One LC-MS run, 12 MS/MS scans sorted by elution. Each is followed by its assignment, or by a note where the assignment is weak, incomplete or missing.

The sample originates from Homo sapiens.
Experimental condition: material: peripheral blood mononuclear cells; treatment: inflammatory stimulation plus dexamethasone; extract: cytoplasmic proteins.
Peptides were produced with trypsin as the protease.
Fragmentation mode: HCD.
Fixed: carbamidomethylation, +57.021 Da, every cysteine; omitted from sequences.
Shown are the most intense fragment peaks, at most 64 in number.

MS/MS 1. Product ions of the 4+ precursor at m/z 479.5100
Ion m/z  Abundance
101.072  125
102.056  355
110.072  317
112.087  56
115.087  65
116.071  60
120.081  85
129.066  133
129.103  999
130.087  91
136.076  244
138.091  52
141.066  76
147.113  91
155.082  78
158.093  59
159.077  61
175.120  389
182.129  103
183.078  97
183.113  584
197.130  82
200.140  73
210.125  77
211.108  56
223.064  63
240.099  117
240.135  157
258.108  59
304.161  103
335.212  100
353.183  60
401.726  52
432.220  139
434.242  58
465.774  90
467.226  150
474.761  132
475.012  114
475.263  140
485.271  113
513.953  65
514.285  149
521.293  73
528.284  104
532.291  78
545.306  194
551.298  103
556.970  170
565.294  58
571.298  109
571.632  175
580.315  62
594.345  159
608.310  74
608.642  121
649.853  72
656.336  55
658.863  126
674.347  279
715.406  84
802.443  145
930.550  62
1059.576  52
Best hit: QVEQLEKEKKELQER with an M+1 precursor
How sure: likely
Other possibilities: QVEQ[+0.9840]LEKEKKELQER - unlikely
Observed mass: 1914.011 Da (M+1 peak)
Ion assignments for the first candidate:
- a1, 101.07
- imm E, 102.06
- imm R-NH3, 112.09
- y1-NH3, 158.09
- y1, 175.12
- a2, 200.14
- b2-H2O, 210.13
- b2-NH3, 211.11
- y2, 304.16
- y6 2+, 401.73
- y3, 432.22
- y7 2+, 465.77
- b4-H2O, 467.23
- precursor-H2O 4+, 474.76
- precursor-NH3 4+, 475.01
- precursor-NH3 4+ iso1, 475.26
- y8-H2O 2+, 521.29
- y4-NH3, 528.28
- y4, 545.31
- b5-H2O, 580.32
- y9 2+, 594.35
- y10-H2O 2+, 649.85
- y5-H2O, 656.34
- y10 2+, 658.86
- y5, 674.35
- y11 2+, 715.41
- y6, 802.44
- y7, 930.55
- y8, 1059.58

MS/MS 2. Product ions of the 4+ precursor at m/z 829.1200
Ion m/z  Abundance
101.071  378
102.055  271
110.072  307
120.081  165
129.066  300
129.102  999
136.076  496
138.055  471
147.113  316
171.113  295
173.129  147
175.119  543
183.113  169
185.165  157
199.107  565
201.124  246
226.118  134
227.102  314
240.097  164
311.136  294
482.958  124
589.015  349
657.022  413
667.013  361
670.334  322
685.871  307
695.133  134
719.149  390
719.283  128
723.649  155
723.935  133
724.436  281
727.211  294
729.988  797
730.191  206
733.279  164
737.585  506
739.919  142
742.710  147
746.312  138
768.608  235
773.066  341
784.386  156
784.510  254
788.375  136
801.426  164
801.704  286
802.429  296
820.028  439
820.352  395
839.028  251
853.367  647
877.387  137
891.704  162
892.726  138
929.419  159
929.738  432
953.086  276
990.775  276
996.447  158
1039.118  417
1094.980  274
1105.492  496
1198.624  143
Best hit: TPEQALDTPGDCPPGRRDEDAGEGIQCSQR with an M+1 precursor
How sure: likely
Observed mass: 3312.451 Da (M+1 peak)
Ion assignments:
- imm Q, 101.07
- imm E, 102.06
- a2, 171.11
- y1, 175.12
- b2, 199.11
- y19 3+, 729.99
- y23 3+, 853.37
- y24 3+, 891.70
- y25 3+, 929.42
- y26 3+, 953.09
- y10, 1105.49

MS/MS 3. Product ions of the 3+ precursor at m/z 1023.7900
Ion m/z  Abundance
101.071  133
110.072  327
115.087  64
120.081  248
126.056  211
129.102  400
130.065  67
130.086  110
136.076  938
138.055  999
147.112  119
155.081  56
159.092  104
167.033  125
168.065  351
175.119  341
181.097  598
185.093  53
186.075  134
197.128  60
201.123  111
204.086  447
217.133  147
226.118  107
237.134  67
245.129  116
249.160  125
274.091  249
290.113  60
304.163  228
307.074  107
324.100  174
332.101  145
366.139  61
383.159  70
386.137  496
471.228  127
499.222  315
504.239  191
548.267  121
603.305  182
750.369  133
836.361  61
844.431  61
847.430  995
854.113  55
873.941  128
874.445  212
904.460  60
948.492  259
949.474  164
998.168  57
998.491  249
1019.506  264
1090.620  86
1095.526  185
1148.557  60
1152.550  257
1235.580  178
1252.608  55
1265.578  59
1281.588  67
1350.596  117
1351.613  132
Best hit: YCGN[+0.9840]FQAVHVQGEDLDSEATPFVAEER
How sure: possible
Other possibilities: YCGNFQAVHVQ[+0.9840]GEDLDSEATPFVAEER - unlikely; YCGNFQ[+0.9840]AVHVQGEDLDSEATPFVAEER - unlikely
Positional isomers that this scan does not fully resolve.
Observed mass: 3068.348 Da
Ion assignments for the first candidate:
- imm Q, 101.07
- imm H, 110.07
- imm F, 120.08
- imm Y, 136.08
- y1, 175.12
- y2, 304.16
- b2, 324.10
- y4, 504.24
- y5, 603.31
- y6, 750.37
- y7, 847.43
- y8, 948.49
- y9, 1019.51
- y10, 1148.56
- y11, 1235.58
- y12, 1350.60

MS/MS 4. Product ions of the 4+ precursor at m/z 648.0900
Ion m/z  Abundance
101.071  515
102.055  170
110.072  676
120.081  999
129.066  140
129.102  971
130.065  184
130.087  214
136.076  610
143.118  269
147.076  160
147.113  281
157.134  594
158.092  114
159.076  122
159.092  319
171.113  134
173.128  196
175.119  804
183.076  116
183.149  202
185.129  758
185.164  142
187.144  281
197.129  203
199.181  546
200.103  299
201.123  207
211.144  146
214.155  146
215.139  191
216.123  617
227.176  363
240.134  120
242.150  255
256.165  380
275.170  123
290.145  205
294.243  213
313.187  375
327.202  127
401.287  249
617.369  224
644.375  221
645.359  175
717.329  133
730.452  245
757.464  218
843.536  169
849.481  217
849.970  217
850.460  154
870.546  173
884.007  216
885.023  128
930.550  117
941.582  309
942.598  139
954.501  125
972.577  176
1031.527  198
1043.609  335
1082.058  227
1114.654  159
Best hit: IAQITGPPDRCQHAAEIITDLLR with an M+1 precursor
How sure: likely
Other possibilities: IAQ[+0.9840]ITGPPDRCQHAAEIITDLLR - unlikely
Deamidation and a 13C precursor both add about 1 Da.
Observed mass: 2588.331 Da (M+1 peak)
Ion assignments for the first candidate:
- imm Q, 101.07
- imm E, 102.06
- imm H, 110.07
- a2, 157.13
- y1-NH3, 158.09
- y1, 175.12
- b2, 185.13
- b3, 313.19
- y3, 401.29
- y5, 617.37
- y6, 730.45
- y7, 843.54
- y16 2+, 954.50
- y8, 972.58
- y18 2+, 1031.53
- y9, 1043.61
- y19 2+, 1082.06
- y10, 1114.65

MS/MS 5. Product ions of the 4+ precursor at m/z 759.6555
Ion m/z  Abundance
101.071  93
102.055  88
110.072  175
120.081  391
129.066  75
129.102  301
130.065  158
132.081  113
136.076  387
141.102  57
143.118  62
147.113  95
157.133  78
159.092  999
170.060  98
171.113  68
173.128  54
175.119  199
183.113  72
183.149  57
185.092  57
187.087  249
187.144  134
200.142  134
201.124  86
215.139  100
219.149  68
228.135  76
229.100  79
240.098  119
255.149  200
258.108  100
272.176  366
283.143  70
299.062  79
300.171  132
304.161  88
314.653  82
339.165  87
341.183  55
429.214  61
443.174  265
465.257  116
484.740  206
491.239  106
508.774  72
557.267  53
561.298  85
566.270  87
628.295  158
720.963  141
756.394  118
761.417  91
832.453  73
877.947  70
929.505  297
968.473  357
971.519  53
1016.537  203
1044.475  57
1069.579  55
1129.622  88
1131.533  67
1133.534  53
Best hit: WLEQVAATGVLLHCQSLLSPATVKEER
How sure: probable
Chemical formula: C134H219N37O41S | Explained intensity: 38% | Observed mass: 3034.593 Da
Ion assignments:
- imm Q, 101.07
- imm E, 102.06
- imm H, 110.07
- imm W, 159.09
- y1, 175.12
- a2, 272.18
- b2, 300.17
- y2, 304.16
- b3, 429.21
- y8 2+, 465.26
- y9 2+, 508.77
- b4, 557.27
- y4, 561.30
- y6, 761.42
- y7, 832.45
- y15 2+, 877.95
- y8, 929.51
- y9, 1016.54
- y10, 1129.62

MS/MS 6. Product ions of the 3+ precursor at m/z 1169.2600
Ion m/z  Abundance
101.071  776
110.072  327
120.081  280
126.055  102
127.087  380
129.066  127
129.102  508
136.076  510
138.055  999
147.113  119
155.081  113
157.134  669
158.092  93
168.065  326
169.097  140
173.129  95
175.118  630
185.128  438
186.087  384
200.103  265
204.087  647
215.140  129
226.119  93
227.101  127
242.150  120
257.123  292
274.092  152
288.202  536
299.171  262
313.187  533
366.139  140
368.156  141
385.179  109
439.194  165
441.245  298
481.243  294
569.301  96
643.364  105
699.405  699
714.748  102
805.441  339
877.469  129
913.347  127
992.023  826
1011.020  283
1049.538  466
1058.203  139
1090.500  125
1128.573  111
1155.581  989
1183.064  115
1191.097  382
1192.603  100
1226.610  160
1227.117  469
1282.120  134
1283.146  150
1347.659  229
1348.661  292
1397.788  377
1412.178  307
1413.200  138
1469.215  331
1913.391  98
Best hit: ALQAGQLENQAAPDDTQGSPDLGAVELRIEELR with an M+1 precursor
How sure: probable
Chemical formula: C147H242N44O55 | Explained intensity: 59% | Observed mass: 3504.758 Da (M+1 peak)
Ion assignments:
- imm Q, 101.07
- int(AG), 129.07
- a2, 157.13
- y1-NH3, 158.09
- int(AP), 169.10
- y1, 175.12
- b2, 185.13
- int(GQ), 186.09
- int(QA), 200.10
- int(LQ), 242.15
- int(QAG), 257.12
- y2, 288.20
- int(GQL), 299.17
- b3, 313.19
- int(QAGQ), 385.18
- b5, 441.25
- b6, 569.30
- y12 2+, 699.41
- y14 2+, 805.44
- y16 2+, 877.47
- y18 2+, 992.02
- y19 2+, 1049.54
- y21 2+, 1155.58
- y22 2+, 1191.10
- y23 2+, 1226.61
- y23 2+ iso1, 1227.12
- y24-NH3 2+, 1282.12
- y25 2+, 1347.66
- y12, 1397.79
- y26 2+, 1412.18

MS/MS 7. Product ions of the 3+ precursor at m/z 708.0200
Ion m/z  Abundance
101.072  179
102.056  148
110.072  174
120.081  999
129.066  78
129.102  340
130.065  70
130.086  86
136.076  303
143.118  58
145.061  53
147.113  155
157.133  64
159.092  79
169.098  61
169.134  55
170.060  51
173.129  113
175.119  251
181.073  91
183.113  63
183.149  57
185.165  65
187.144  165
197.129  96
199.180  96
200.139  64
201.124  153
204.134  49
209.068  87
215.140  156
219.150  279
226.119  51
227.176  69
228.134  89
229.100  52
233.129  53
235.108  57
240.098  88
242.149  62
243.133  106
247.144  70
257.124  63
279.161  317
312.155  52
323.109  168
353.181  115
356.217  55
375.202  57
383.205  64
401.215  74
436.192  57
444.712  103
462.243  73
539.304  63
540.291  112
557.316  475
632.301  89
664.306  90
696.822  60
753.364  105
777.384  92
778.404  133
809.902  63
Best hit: FVQQ[+0.9840]LLELFDSEDPRER
How sure: probable
Other possibilities: FVQ[+0.9840]QLLELFDSEDPRER - unlikely; FVQQLLELFDSEDPRER with an M+1 precursor - unlikely
Chemical formula: C94H144N24O32 | Explained intensity: 44% | Observed mass: 2121.038 Da
Ion assignments for the first candidate:
- imm Q, 101.07
- imm E, 102.06
- imm F, 120.08
- y1, 175.12
- a2, 219.15
- b2, 247.14
- y4 2+, 279.16
- int(Q[+0.9840]LL), 356.22
- b3, 375.20
- int(PRE), 383.21
- y7 2+, 444.71
- y4-H2O, 539.30
- y4-NH3, 540.29
- y4, 557.32
- y10 2+, 632.30
- y11 2+, 696.82
- y12 2+, 753.36
- y13 2+, 809.90

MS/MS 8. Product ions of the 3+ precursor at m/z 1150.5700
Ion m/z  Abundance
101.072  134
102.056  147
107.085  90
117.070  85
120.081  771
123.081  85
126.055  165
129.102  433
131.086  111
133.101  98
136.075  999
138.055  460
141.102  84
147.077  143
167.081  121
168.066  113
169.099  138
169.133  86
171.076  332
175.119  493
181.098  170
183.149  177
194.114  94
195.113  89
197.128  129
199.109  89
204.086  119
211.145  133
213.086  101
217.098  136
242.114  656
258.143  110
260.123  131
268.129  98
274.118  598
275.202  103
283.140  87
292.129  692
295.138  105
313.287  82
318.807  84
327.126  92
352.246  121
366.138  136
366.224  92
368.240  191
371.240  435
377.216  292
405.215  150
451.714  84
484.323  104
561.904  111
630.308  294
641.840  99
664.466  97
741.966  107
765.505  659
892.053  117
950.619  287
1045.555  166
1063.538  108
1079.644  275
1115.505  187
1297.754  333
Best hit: FSGLYQETCSDLYVTCQVFAEGKPLALPVR with an M+1 precursor
How sure: probable
Chemical formula: C155H238N38O47S2 | Explained intensity: 52% | Observed mass: 3448.688 Da (M+1 peak)
Ion assignments:
- imm Q, 101.07
- imm E, 102.06
- imm F, 120.08
- imm Y, 136.08
- int(PV-CO), 169.13
- y1, 175.12
- int(PL-CO), 183.15
- int(PV), 197.13
- int(PL), 211.15
- b2-H2O, 217.10
- int(SGL), 258.14
- b3-H2O, 274.12
- b3, 292.13
- y3, 371.24
- a4, 377.22
- b4, 405.22
- y4, 484.32
- y7, 765.51
- y9, 950.62
- y10, 1079.64
- y12, 1297.75

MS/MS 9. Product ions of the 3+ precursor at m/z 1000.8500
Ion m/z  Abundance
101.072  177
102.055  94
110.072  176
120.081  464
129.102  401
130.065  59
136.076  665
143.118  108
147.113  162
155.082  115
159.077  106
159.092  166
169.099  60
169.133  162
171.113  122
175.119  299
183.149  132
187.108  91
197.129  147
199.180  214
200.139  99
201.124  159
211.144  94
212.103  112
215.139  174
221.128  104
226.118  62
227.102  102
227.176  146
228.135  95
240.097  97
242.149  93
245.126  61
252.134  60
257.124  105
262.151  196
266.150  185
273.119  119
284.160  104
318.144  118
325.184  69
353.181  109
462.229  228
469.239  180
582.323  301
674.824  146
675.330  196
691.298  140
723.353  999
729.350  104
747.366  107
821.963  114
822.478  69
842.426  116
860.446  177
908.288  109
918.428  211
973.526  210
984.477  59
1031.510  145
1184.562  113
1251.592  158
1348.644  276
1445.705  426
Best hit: IITFEQQLPVSAN[+0.9840]LPPGYLNLNDAESR
How sure: probable
Other possibilities: IITFEQQLPVSANLPPGYLNLNDAESR with an M+1 precursor - unlikely
Deamidation and a 13C precursor both add about 1 Da.
Chemical formula: C134H210N34O44 | Explained intensity: 70% | Observed mass: 2999.528 Da
Ion assignments for the first candidate:
- imm Q, 101.07
- imm E, 102.06
- imm F, 120.08
- imm Y, 136.08
- int(PG), 155.08
- int(SA), 159.08
- int(PV-CO), 169.13
- y1, 175.12
- int(LP-CO), 183.15
- int(VS), 187.11
- int(PV), 197.13
- a2, 199.18
- int(LN-CO), 200.14
- int(LP), 211.14
- int(IT), 215.14
- b2, 227.18
- int(LN), 228.14
- int(QL), 242.15
- y2-NH3, 245.13
- int(PPG), 252.13
- int(QQ), 257.12
- y2, 262.15
- int(PVS-H2O), 266.15
- int(PVS), 284.16
- int(PGY), 318.14
- y4, 462.23
- y12 2+, 674.82
- y12 2+ iso1, 675.33
- y6, 691.30
- y13 2+, 723.35
- b7-H2O, 842.43
- b7, 860.45
- y8, 918.43
- b8, 973.53
- y9, 1031.51
- y11, 1251.59
- y12, 1348.64
- y13, 1445.71

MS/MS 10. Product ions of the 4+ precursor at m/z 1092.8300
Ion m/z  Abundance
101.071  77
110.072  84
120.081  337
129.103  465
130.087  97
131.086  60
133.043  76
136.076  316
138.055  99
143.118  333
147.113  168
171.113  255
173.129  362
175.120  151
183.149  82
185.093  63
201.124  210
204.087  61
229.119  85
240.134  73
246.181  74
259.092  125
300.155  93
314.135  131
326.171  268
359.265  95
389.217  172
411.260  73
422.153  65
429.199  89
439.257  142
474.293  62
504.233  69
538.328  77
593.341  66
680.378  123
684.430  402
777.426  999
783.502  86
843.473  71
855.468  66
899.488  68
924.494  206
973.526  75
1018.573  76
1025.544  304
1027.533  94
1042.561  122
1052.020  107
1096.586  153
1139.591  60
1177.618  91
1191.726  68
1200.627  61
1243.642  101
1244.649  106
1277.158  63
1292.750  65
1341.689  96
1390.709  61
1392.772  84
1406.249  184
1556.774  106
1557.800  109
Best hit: SLSDTVEKLKDEVLKETVSQRPGATVPTDFATFPSSAFLR with an M+1 precursor
How sure: probable
Chemical formula: C194H312N50O64 | Explained intensity: 49% | Observed mass: 4367.291 Da (M+1 peak)
Ion assignments:
- imm Q, 101.07
- imm F, 120.08
- a2, 173.13
- y1, 175.12
- int(PS), 185.09
- b2, 201.12
- int(VE), 229.12
- int(PTD), 314.14
- y7 2+, 389.22
- b5, 504.23
- y5, 593.34
- y6, 680.38
- y7, 777.43
- b15 2+, 843.47
- b16-NH3 2+, 899.49
- y8, 924.49
- b9, 973.53
- y9, 1025.54
- b19-H2O 2+, 1042.56
- y10, 1096.59
- y11, 1243.64
- y11 iso1, 1244.65
- y24 2+, 1277.16
- y25 2+, 1341.69
- b26 2+, 1406.25
- y14, 1556.77

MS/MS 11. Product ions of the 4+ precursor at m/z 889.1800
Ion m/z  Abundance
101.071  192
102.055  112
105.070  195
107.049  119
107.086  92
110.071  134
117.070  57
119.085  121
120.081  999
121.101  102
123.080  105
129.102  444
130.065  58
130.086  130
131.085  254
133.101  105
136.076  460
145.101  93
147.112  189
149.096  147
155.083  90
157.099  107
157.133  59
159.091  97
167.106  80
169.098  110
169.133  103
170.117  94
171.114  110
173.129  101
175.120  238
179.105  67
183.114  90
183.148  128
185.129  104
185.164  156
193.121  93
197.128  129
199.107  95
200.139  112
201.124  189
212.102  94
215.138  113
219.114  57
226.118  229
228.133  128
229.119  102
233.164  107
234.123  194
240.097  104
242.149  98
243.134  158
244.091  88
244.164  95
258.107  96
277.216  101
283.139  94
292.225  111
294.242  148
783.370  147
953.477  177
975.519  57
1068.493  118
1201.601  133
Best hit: FAPQFSGYQQQDCQELLAFLLDGLHEDLNR with an M+1 precursor
How sure: possible
Observed mass: 3552.691 Da (M+1 peak)
Ion assignments:
- imm Q, 101.07
- imm E, 102.06
- imm H, 110.07
- imm F, 120.08
- imm Y, 136.08
- y1, 175.12
- b2, 219.11
- y6, 783.37
- y8, 953.48
- y9, 1068.49

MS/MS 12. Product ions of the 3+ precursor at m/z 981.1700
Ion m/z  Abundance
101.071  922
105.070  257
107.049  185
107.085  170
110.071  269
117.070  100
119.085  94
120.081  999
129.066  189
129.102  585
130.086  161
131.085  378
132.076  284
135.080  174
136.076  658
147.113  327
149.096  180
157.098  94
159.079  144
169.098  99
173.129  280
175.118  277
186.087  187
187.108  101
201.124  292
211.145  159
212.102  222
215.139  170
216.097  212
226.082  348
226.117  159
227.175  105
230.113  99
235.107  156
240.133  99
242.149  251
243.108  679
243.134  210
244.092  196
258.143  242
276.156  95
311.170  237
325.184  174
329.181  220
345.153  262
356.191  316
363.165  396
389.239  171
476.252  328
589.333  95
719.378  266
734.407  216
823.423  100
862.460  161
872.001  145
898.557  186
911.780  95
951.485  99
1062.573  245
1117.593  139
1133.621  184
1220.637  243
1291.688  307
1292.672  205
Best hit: FSQILSLDFDQAGQVASASIQTMLLEK with an M+1 precursor
How sure: possible
Other possibilities: FSQILSLDFDQ[+0.9840]AGQVASASIQTMLLEK - unlikely; FSQILSLDFDQAGQ[+0.9840]VASASIQTMLLEK - unlikely
Observed mass: 2940.488 Da (M+1 peak)
Ion assignments for the first candidate:
- imm Q, 101.07
- imm F, 120.08
- y1-H2O, 129.10
- y1-NH3, 130.09
- y1, 147.11
- int(ASA-H2O), 212.10
- int(ASA), 230.11
- b2, 235.11
- y2-H2O, 258.14
- y2, 276.16
- int(SQI-H2O), 311.17
- int(SQI), 329.18
- b3-H2O, 345.15
- int(AGQV), 356.19
- b3, 363.17
- y3, 389.24
- b4, 476.25
- b5, 589.33
- y6, 734.41
- y7, 862.46
- y9, 1062.57
- y10, 1133.62
- y11, 1220.64
- y12, 1291.69